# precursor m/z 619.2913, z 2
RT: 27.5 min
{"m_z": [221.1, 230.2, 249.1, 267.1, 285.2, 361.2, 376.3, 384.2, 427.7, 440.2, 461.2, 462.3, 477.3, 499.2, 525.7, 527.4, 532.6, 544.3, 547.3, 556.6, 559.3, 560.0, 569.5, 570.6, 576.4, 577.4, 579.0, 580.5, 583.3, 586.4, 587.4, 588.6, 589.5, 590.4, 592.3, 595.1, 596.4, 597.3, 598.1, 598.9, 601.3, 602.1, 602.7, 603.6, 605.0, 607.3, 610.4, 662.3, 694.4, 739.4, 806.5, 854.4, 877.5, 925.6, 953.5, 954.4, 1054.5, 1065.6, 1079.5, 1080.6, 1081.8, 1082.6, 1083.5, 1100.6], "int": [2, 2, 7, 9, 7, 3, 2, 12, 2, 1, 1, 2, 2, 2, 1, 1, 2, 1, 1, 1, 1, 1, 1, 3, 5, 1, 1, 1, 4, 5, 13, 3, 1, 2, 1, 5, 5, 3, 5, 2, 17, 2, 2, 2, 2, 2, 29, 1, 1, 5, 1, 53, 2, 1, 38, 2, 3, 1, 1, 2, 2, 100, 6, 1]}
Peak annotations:
285.2	y2
384.2	y3
361.2	b1
576.4	b3
739.4	b4
854.4	b5
953.5	b6
1082.6	b7
267.1	y2-H2O
1054.5	a7
610.4	precursor-H2O^2
577.4	b3 isotope
954.4	b6 isotope
1083.5	b7 isotope
Peptide call: [TMT6plex]-MTNYDVEH
Reliability: very strong
Other contenders: none
Molecular formula: C50[13C]4H81N12[15N]O18S | Intensity explained: 68% | Bond coverage: 6 of 7 | Protein match: Annexin A6 (ANXA6, P08133) | Location: 569-576 | Species: Homo sapiens | Order taken from the database: T2-N3

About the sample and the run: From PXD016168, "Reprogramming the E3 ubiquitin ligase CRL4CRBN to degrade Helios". Taxonomy: Homo sapiens. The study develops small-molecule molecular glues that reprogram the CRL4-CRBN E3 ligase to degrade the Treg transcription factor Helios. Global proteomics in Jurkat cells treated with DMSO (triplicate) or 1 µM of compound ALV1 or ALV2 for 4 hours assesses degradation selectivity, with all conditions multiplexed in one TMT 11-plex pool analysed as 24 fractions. Sample details: run type: fraction series; strain: Jurkat; material: cells; health: T-cell acute lymphoblastic leukemia cell line; time: 4 hours; tmt channels: vehicle (DMSO) x3, ALV1 1 µM, ALV2 1 µM; fraction: 8. Digestion protease: trypsin. How were the spectra acquired? On Orbitrap Fusion Lumos, using CID. Fragments were measured at unit resolution, so match them within 0.5 m/z.